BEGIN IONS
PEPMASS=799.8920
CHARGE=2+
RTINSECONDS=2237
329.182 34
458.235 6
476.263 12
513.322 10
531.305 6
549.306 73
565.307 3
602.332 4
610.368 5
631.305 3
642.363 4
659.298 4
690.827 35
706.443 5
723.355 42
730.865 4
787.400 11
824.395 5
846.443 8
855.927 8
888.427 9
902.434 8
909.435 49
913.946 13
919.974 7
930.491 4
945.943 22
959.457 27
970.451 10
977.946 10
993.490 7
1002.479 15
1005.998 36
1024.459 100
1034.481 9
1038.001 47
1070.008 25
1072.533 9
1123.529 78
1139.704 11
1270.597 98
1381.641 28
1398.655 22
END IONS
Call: TVQFVDWC[+71.0371]PTGFK
Certainty: probable, 90%
Molecular formula: C75H107N17O20S
Error: +6.0 ppm
Observed mass: 1597.769 Da
Matched peaks: y5+ 549.31 | y6+ 723.36 | y7+ 909.44 | y8+ 1024.46 | y9+ 1123.53 | y10+ 1270.60 | y11+ 1398.66 | b3+ 329.18 | y11-NH3+ 1381.64 | y11-H2O++ 690.83

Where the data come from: The specimen is from Arabidopsis thaliana. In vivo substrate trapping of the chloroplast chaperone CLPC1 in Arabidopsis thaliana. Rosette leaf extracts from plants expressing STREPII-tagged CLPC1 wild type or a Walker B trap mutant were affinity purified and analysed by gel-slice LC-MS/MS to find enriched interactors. Experimental condition: material: rosette leaf, StrepTactin affinity eluate. Peptides were generated by digestion with trypsin. Instrument | Q Exactive.